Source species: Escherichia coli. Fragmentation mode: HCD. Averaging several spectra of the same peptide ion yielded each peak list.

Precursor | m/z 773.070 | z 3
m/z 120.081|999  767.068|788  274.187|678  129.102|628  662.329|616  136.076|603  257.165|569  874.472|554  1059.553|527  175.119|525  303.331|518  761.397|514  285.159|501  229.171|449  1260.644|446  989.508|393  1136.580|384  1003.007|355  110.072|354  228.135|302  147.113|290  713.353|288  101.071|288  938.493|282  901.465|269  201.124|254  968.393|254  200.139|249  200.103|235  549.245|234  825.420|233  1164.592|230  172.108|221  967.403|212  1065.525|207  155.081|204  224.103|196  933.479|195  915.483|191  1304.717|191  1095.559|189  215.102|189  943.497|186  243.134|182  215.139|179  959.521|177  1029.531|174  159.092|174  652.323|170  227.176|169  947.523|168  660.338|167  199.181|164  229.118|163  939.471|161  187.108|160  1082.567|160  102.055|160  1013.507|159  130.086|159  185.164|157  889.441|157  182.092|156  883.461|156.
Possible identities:
1) QALEQVREQVFDLVLC(cam)DVR (0.99)
Calculated mass: 2316.1896 Da
Bonds covered: 11 of 18
Labelled peaks: 101.071: a1+; 102.055: imm. E; 120.081: imm. F; 172.108: a2+; 175.119: y1+; 182.092: b2-H2O+; 187.108: internal DV-CO; 200.103: b2+; 200.139: internal QV-CO; 201.124: internal DL-CO; 215.102: internal DV; 215.139: internal LE-CO; 228.135: internal QV; 229.118: internal DL; 243.134: internal LE; 274.187: y2+; 549.245: y4+; 652.323: b6-NH3+; 662.329: y5+; 713.353: b12-H2O++; 761.397: y6+; 767.068: p-H2O+++; 938.493: y15++; 989.508: y8+; 1003.007: y16++; 1013.507: b17-H2O++; 1059.553: y17++; 1065.525: b9-NH3+; 1082.567: b9+; 1136.580: y9+; 1164.592: b10-NH3+